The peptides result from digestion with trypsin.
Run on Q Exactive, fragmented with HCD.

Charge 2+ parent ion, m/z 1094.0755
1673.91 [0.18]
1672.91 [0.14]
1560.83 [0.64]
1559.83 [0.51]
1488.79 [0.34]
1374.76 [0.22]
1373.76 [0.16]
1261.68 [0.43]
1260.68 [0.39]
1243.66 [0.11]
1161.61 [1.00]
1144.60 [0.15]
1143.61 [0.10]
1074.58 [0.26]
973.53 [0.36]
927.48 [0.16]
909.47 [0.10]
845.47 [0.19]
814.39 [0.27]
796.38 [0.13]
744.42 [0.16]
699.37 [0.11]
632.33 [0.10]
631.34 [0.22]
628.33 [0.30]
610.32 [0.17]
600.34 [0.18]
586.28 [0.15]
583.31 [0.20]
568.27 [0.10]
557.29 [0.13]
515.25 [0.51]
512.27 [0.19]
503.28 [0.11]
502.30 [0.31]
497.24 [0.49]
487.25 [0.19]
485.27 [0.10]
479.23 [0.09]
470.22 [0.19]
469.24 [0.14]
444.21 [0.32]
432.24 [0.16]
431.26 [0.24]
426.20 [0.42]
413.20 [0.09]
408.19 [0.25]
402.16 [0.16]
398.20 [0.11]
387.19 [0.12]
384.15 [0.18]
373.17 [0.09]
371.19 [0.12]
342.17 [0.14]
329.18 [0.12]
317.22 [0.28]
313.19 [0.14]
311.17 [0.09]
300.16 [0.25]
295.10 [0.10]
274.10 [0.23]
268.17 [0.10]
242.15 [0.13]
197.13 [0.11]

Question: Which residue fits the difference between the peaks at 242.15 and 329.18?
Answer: The two peaks differ by 87.03; this matches serine (S), residue mass 87.03.

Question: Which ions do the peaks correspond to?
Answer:
242.15 → b3
274.10 → int. SDA
300.16 → int. DAI
311.17 → b4-18
317.22 → y3
329.18 → b4
371.19 → int. DAIA
373.17 → int. GLSD
387.19 → int. LSDA
426.20 → b5-18
431.26 → y4
444.21 → b5
485.27 → y5-17
487.25 → a6
497.24 → b6-18
502.30 → y5
515.25 → b6
600.34 → a7
610.32 → b7-18
628.33 → b7
631.34 → y6
699.37 → b8
744.42 → y7
796.38 → b9-18
814.39 → b9
845.47 → y8
909.47 → b10-18
927.48 → b10
973.53 → y10
1074.58 → y11
1143.61 → y12-18
1161.61 → y12
1243.66 → y13-17
1260.68 → y13
1261.68 → y13 13C
1373.76 → y14
1374.76 → y14 13C
1488.79 → y15
1559.83 → y16
1560.83 → y16 13C
1672.91 → y17
1673.91 → y17 13C

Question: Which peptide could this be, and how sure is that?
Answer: AGLSDAIADLVSTGATLEANGLK
Estimated confidence: 99%

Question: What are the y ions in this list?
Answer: y3, y4, y5, y6, y7, y8, y10, y11, y12, y13, y14, y15, y16 and y17.

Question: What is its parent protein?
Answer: ATP phosphoribosyltransferase (hisG, B6EJ87), residues 160 to 182.

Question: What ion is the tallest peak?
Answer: m/z 1161.61 is identified as y12, representing the last 12 residues (STGATLEANGLK), charge 1+.

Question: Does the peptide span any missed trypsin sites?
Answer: None present.